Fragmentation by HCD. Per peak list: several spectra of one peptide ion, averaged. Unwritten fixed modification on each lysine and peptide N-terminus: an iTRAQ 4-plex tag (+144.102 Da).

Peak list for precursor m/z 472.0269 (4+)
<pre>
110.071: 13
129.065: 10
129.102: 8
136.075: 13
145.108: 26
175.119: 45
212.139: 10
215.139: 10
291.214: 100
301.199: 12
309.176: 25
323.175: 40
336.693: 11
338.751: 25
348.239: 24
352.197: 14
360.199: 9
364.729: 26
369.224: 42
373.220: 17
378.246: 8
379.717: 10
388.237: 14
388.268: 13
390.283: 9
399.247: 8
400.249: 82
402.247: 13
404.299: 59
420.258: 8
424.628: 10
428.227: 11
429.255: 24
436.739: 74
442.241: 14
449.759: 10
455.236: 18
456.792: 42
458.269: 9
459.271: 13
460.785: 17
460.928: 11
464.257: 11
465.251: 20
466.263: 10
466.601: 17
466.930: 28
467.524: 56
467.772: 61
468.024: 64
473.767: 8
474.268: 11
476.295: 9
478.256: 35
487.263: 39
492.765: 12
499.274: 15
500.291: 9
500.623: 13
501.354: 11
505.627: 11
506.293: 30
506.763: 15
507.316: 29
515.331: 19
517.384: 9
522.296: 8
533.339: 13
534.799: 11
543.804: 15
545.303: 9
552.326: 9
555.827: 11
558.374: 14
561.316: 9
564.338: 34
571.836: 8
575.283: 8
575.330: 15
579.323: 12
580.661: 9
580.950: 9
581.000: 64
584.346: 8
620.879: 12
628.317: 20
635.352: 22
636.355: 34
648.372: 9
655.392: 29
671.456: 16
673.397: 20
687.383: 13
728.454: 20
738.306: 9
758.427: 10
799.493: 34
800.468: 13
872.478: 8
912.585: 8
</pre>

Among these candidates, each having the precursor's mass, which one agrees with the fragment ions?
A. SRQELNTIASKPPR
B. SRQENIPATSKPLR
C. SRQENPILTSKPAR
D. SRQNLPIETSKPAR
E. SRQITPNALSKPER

Choice A (SRQELNTIASKPPR). Matches (b and y ions) = 20 for A, 7 for B, 6 for C, 4 for D and 3 for E.

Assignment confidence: firm, 99%
Peak annotations:
  145.108 tag ion
  175.119 y1
  215.139 internal TI
  323.175 b4²⁺
  352.197 y3-NH3
  364.729 y5²⁺
  369.224 y3
  379.717 b5²⁺
  388.237 b2
  400.249 y6²⁺
  428.227 b6-NH3²⁺
  436.739 b6²⁺
  456.792 y7²⁺
  467.524 prec-H2O⁴⁺
  467.772 prec-NH3⁴⁺
  468.024 prec-NH3⁴⁺ 13C
  478.256 b7-H2O²⁺
  487.263 b7²⁺
  499.274 b3-NH3
  506.293 b11³⁺
  507.316 y8²⁺
  534.799 b8-H2O²⁺
  543.804 b8²⁺
  555.827 y9-NH3²⁺
  564.338 y9²⁺
  579.323 b9²⁺
  620.879 y10²⁺
  628.317 b4-NH3
  728.454 y5
  758.427 b5
  799.493 y6
  872.478 b6